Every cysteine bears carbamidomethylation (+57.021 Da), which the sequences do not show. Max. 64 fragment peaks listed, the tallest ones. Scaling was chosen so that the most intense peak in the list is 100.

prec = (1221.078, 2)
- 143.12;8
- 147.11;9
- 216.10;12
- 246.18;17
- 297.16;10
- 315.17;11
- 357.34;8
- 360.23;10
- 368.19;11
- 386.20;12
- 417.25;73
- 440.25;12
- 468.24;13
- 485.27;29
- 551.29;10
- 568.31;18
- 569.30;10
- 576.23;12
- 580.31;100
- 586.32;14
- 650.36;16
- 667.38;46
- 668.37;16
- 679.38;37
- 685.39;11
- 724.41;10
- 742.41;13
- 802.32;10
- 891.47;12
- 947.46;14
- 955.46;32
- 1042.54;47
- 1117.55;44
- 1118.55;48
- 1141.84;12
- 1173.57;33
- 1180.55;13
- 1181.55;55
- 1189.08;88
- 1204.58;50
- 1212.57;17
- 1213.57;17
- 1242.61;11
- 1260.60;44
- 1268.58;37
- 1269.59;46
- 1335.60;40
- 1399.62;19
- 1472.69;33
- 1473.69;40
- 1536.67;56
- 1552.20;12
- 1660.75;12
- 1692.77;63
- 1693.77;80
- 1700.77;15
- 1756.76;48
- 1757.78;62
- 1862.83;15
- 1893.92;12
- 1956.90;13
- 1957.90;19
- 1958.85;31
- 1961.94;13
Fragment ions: 147.11 = y_1, 246.18 = y_2, 360.23 = y_3, 417.25 = y_4, 580.31 = y_5, 679.38 = y_6, 955.46 = y_8, 1181.55 = y_10, 1268.58 = y_11, 1399.62 = y_12, 1536.67 = y_13, 1756.76 = y_15, 1956.90 = y_17, 386.20 = b_4, 485.27 = b_5, 586.32 = b_6, 685.39 = b_7, 742.41 = b_8, 1042.54 = b_10, 1173.57 = b_11, 1260.60 = b_12, 1117.55 = y_10-CH4SO, 1204.58 = y_11-CH4SO, 1472.69 = y_13-CH4SO, 1692.77 = y_15-CH4SO, 368.19 = b_4-H2O, 468.24 = b_5-NH3, 568.31 = b_6-H2O, 569.30 = b_6-NH3, 667.38 = b_7-H2O, 668.37 = b_7-NH3, 724.41 = b_8-H2O, 1242.61 = b_12-H2O, 143.12 = a_2, 1189.08 = precursor-CH4SO++, 1212.57 = precursor-NH3++, 216.10 = internal TN, 297.16 = internal TNV-H2O, 315.17 = internal TNV, 1118.55 = y_10-CH4SO iso1, 1269.59 = y_11 iso1, 1473.69 = y_13-CH4SO iso1, 1693.77 = y_15-CH4SO iso1, 1957.90 = y_17 iso1
Leading candidate: GLTNVTVGYHMSPEM(ox)EVYGNVK (99%)
Calculated mass: 2440.1403 Da
Matched intensity: 80%
Backbone bonds with an ion: 16 of 21
Organism: Bdellovibrio bacteriovorus
Precursor neutral mass: 2440.141 Da
Order not fixed by the main ion series: G1-N4, P13-E14, M15-E16

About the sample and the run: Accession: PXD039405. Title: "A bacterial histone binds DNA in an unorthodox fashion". Sample details: organism: Bdellovibrio bacteriovorus; material: cells; extract: whole cell extract; method: Q Exactive, HCD, 120 min gradient. Cleaved with trypsin. Fragmentation = HCD.